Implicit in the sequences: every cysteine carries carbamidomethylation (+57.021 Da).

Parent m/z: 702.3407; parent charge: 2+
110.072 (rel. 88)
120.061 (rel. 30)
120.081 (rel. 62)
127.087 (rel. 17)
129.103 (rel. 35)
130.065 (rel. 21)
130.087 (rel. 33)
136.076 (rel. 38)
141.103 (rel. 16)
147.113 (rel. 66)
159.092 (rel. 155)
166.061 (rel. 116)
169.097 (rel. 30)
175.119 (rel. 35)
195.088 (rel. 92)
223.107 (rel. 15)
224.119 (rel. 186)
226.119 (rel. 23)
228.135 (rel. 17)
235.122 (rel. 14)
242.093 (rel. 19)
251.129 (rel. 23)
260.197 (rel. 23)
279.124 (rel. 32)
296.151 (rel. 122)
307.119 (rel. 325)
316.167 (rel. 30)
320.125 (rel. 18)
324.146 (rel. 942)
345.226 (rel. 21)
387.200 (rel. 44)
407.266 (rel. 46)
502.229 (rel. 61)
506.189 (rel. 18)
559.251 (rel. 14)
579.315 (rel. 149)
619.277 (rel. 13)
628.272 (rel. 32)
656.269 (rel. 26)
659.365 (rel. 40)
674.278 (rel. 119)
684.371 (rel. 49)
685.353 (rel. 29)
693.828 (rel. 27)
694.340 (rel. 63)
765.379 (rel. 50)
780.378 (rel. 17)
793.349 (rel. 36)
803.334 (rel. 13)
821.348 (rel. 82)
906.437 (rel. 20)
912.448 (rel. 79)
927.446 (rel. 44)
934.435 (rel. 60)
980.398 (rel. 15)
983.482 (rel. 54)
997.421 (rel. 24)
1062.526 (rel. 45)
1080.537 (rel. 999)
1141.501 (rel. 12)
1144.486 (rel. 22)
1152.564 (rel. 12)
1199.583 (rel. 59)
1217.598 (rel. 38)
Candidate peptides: {"WHPAFADGDFIK": "99%"}
PTMs: none; Chemical formula: C68H90N16O17; Theoretical neutral mass: 1402.6670 Da; Error: -0.1 ppm; Matched intensity: 67%; Cleavages seen: 10 of 11; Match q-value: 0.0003; Residues the ladder does not order: G8-D9
Identified fragments:
imm H	110.072
imm F	120.081
y1-18	129.103
y1-17	130.087
int. PA-28	141.103
y1	147.113
imm W	159.092
int. PA	169.097
y2	260.197
a2	296.151
int. PAF	316.167
int. GDF	320.125
b2	324.146
int. PAFA	387.200
y3	407.266
int. PAFAD	502.229
int. PAFADG	559.251
y5	579.315
precursor-17^2	693.828
y6	694.340
y7	765.379
y8	912.448
y9	983.482
b9	997.421
y10-18	1062.526
y10	1080.537
b10	1144.486
y11-18	1199.583
y11	1217.598

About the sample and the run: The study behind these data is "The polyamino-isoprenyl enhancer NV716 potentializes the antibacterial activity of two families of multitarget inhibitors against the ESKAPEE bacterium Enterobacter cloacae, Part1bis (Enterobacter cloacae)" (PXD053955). The sample analysed here came from Enterobacter cloacae. Peptides were produced with trypsin as the protease. The instrument was Q Exactive Plus. Where isotope peaks gave a fragment's charge, it was converted to its singly charged m/z.